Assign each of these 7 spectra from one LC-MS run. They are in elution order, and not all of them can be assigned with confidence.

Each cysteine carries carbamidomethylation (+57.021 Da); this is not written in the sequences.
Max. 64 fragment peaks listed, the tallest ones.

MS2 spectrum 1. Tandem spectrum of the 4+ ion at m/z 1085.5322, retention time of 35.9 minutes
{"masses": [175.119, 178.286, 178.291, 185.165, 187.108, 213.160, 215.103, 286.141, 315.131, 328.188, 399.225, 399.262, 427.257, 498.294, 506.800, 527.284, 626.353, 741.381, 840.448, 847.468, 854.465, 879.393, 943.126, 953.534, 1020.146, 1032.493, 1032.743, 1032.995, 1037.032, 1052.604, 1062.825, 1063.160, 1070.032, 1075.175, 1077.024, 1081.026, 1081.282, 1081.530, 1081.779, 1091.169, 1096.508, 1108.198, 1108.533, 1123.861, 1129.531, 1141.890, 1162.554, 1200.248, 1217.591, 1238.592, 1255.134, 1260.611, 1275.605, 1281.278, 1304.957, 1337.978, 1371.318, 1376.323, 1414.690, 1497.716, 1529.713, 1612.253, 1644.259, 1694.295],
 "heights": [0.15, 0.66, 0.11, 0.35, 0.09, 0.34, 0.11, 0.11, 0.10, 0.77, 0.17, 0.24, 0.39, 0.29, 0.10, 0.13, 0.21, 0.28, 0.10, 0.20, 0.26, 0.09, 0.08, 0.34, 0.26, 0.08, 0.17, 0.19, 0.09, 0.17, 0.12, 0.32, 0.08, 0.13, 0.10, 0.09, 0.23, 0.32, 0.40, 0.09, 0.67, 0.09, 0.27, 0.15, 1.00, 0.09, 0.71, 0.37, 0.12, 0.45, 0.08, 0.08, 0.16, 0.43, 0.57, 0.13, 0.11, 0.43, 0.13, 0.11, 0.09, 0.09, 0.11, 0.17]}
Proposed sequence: no peptide assigned

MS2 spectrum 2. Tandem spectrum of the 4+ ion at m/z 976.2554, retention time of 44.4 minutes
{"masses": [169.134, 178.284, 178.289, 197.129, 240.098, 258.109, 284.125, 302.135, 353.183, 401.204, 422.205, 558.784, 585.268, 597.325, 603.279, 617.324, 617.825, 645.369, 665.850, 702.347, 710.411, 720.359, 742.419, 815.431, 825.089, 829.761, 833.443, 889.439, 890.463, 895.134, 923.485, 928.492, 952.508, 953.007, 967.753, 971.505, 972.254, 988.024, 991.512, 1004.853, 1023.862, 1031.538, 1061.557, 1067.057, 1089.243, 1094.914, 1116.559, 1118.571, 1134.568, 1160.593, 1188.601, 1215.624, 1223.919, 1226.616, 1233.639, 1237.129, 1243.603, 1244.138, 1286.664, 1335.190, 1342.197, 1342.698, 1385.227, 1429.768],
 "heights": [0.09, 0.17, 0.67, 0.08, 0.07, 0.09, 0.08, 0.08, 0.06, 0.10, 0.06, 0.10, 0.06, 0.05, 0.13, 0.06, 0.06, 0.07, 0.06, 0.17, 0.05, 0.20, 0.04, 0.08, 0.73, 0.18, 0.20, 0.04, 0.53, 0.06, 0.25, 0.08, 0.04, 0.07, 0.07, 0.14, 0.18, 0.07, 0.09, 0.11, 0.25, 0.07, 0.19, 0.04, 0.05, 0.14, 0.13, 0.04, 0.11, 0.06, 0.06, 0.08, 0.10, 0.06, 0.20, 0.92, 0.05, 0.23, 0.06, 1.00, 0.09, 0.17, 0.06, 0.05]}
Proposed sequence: EQLSYVIGTE[+14.0157]VPVPGGEASAIQSVHITHVEDAANTLR (0.40); other (0.60)
Assignments: 169.134 VP-CO internal, 197.129 VP internal, 240.098 b2-H2O, 258.109 b2, 284.125 GTE[+14.0157]-H2O internal, 302.135 GTE[+14.0157] internal, 353.183 b3-H2O, 401.204 GTE[+14.0157]V internal, 603.279 b5-H2O, 645.369 y6, 702.347 b6-H2O, 720.359 b6, 815.431 b7-H2O, 825.089 y24³⁺, 833.443 b7, 889.439 y8, 890.463 b8, 923.485 y27³⁺, 952.508 y17²⁺, 953.007 y17²⁺ 13C, 988.024 y18²⁺, 991.512 b9, 1004.853 y29³⁺, 1023.862 y30³⁺, 1031.538 y19²⁺, 1061.557 y31³⁺, 1067.057 y20²⁺, 1116.559 b10-H2O, 1134.568 b10, 1188.601 y23²⁺, 1226.616 y11, 1233.639 b11, 1237.129 y24²⁺, 1286.664 y25²⁺, 1335.190 y26²⁺, 1429.768 b13

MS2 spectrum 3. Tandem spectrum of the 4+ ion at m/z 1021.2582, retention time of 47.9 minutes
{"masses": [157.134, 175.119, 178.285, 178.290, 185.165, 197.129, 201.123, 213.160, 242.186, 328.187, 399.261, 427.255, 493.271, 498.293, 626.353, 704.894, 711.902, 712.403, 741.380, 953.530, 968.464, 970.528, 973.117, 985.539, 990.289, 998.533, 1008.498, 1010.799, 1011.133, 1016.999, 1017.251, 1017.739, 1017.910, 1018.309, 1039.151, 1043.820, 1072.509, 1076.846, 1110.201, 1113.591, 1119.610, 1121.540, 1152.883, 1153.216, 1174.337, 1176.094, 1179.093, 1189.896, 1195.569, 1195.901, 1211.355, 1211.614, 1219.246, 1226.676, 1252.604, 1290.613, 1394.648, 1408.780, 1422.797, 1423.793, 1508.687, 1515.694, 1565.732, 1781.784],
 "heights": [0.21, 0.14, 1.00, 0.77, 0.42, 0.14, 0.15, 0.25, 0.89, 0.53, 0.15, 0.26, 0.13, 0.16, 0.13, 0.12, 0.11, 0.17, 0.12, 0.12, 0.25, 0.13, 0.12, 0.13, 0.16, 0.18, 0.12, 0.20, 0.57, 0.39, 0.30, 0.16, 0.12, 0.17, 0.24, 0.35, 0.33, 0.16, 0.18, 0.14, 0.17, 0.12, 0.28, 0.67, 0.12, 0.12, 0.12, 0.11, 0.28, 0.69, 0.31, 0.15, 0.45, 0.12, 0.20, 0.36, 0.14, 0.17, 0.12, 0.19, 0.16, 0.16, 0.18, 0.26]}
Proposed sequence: LVDVAQDLVVTE[+14.0157]DDCGTHEGIMM[+15.9949]TPVIE[+14.0157]GGDVKEPLR (0.10); LVDVAQDLVVTE[+14.0157]DDCGTHEGIM[+15.9949]MTPVIE[+14.0157]GGDVKEPLR (0.10); LVDVAQDLVVTEDDCGTHE[+14.0157]GIM[+15.9949]MTPVIE[+14.0157]GGDVKEPLR (0.10); other (0.70)
Assignments for the first candidate: 175.119 y1, 185.165 a2, 213.160 b2, 328.187 b3, 399.261 a4, 427.255 b4, 498.293 b5, 626.353 b6, 711.902 y13²⁺, 712.403 y13²⁺ 13C, 741.380 b7, 953.530 b9, 970.528 y9, 1010.799 y27³⁺, 1011.133 y27³⁺ 13C, 1016.999 p-NH3⁴⁺, 1017.251 p-NH3⁴⁺ 13C, 1043.820 y28³⁺, 1076.846 y29³⁺, 1113.591 y10, 1152.883 y31³⁺, 1153.216 y31³⁺ 13C, 1195.569 y32³⁺, 1195.901 y32³⁺ 13C, 1219.246 y33³⁺, 1226.676 y11, 1290.613 y35³⁺, 1422.797 y13, 1423.793 y13 13C, 1515.694 y27²⁺

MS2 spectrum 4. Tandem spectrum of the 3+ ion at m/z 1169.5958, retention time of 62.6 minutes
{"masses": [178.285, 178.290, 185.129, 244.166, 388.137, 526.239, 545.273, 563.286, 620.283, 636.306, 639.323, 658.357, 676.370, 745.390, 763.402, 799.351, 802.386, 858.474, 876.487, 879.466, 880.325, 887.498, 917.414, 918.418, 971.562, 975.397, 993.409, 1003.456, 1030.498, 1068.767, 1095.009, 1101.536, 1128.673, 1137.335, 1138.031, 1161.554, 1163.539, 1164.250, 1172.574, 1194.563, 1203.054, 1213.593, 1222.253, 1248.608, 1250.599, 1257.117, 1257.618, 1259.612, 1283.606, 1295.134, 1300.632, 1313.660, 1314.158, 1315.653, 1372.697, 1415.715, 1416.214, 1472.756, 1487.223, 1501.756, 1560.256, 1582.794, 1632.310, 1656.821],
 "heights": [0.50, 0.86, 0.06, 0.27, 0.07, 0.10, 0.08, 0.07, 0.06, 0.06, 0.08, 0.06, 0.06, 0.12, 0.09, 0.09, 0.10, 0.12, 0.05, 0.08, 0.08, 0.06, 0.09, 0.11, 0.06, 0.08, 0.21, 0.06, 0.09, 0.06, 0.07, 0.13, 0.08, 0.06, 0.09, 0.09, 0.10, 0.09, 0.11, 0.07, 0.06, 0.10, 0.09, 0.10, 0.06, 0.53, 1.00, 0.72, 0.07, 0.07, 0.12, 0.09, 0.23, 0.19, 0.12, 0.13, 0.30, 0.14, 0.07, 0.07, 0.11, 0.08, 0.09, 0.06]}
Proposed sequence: LAGTGYLSILPVDQGVEHSAGASFAAN[+0.9840]PLYFDPK (0.65); LAGTGYLSILPVDQ[+0.9840]GVEHSAGASFAANPLYFDPK (0.10); other (0.25)
Assignments for the first candidate: 185.129 b2, 244.166 y2, 545.273 b6-H2O, 563.286 b6, 636.306 PLYFD internal, 658.357 b7-H2O, 676.370 b7, 745.390 b8-H2O, 763.402 b8, 858.474 b9-H2O, 876.487 b9, 879.466 y7, 971.562 b10-H2O, 1095.009 y21-H2O²⁺, 1161.554 y22²⁺, 1250.599 y24-H2O²⁺, 1259.612 y24²⁺, 1372.697 y26²⁺, 1416.214 y27²⁺, 1472.756 y28²⁺, 1582.794 y30²⁺, 1632.310 b32²⁺, 1656.821 y16

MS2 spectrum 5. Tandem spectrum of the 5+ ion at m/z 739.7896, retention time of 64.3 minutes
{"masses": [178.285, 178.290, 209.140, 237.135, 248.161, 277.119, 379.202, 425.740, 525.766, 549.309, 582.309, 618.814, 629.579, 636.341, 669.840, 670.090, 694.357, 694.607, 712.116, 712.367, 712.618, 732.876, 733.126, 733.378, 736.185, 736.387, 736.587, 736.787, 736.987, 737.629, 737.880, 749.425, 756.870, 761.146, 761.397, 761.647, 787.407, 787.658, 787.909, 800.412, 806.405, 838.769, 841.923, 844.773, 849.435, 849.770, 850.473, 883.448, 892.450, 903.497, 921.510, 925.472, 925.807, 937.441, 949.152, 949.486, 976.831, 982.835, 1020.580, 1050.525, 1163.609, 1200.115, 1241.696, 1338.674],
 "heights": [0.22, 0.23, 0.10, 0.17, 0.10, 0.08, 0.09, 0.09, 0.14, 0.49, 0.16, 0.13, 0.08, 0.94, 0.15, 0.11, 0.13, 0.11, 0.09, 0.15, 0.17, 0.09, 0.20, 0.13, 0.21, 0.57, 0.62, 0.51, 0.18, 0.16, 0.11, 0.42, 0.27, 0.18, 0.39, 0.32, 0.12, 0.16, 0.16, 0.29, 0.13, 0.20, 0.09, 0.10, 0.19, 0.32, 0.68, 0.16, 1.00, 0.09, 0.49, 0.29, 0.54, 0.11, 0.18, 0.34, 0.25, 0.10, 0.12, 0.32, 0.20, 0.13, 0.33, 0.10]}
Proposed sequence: STGNHPIETLLPLYHLHAAGFEFEVATISGLMTK (0.90)
Mods: none | Elemental formula: C169H260N42O49S | Precursor mass error: +6.8 ppm | Share of listed intensity explained: 67% | Residues whose order the peaks leave open: S1-T9, P12-E22, G30-L31, T33-K34
Assignments: 248.161 y2, 277.119 FE internal, 379.202 y3, 425.740 y8²⁺, 525.766 b10²⁺, 549.309 y5, 582.309 b11²⁺, 636.341 y6, 736.185 p-H2O⁵⁺, 736.387 p-NH3⁵⁺, 736.587 p-NH3⁵⁺ 13C, 736.787 p-NH3⁵⁺ 13C2, 736.987 p-NH3⁵⁺ 13C3, 749.425 y7, 800.412 b22³⁺, 806.405 y15-H2O²⁺, 841.923 y16-H2O²⁺, 844.773 y23³⁺, 849.435 b23³⁺, 849.770 b23³⁺ 13C, 850.473 y8, 892.450 b24³⁺, 903.497 y9-H2O, 921.510 y9, 925.472 b25³⁺, 925.807 b25³⁺ 13C, 937.441 b9, 949.152 b26³⁺, 949.486 b26³⁺ 13C, 982.835 b27³⁺, 1020.580 y10, 1050.525 b10, 1163.609 b11, 1200.115 b22²⁺

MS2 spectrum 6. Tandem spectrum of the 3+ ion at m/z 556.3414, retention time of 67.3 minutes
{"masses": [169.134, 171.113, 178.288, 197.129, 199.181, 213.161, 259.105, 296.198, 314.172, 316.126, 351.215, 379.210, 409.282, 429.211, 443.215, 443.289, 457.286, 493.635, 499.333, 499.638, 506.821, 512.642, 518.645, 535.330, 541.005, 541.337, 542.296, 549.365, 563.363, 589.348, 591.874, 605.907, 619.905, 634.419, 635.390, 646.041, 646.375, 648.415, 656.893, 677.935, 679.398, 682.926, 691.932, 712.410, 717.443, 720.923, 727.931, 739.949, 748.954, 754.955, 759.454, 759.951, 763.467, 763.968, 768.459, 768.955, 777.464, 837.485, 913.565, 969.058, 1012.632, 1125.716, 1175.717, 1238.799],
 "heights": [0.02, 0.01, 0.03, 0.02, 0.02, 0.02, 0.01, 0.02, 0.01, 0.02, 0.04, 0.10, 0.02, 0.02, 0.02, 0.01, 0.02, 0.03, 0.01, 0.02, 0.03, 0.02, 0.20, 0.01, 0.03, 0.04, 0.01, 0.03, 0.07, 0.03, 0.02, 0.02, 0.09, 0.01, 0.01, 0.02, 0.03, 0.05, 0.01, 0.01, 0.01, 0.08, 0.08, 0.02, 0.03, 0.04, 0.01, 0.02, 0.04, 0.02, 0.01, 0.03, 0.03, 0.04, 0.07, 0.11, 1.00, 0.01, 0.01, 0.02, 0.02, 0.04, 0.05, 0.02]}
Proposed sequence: KQDIIFAILK[+14.0157]QHAK (0.25); KQDIIFAILKQHAK[+14.0157] (0.05); other (0.70)
Assignments for the first candidate: 535.330 y9²⁺, 591.874 y10²⁺, 648.415 y11²⁺, 656.893 b11²⁺

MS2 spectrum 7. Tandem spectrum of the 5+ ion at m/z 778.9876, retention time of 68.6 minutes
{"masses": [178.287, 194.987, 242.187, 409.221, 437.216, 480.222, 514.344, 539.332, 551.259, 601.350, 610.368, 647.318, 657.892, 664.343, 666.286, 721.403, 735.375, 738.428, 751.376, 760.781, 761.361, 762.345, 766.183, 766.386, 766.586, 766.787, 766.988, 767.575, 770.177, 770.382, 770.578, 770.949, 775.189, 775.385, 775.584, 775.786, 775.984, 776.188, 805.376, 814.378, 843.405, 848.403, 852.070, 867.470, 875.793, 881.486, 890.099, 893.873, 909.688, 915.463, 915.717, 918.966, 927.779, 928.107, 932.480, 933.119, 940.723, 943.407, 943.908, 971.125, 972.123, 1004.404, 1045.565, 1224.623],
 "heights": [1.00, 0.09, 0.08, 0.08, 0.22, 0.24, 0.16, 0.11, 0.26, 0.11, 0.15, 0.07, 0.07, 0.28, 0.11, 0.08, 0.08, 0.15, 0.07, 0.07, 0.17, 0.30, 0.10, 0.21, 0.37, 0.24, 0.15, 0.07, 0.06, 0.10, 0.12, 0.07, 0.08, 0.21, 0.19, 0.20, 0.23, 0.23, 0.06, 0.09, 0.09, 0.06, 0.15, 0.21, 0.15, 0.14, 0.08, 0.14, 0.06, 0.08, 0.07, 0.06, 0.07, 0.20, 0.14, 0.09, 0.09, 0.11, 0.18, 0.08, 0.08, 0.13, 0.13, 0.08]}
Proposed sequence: none found

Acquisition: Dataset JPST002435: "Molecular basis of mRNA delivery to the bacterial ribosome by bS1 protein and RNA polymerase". The sample was taken from Escherichia coli. Conditions of this sample: fraction: peptide SEC fraction 5. The proteins were cleaved with trypsin. The instrument was Orbitrap Fusion Lumos, and the fragmentation method was HCD.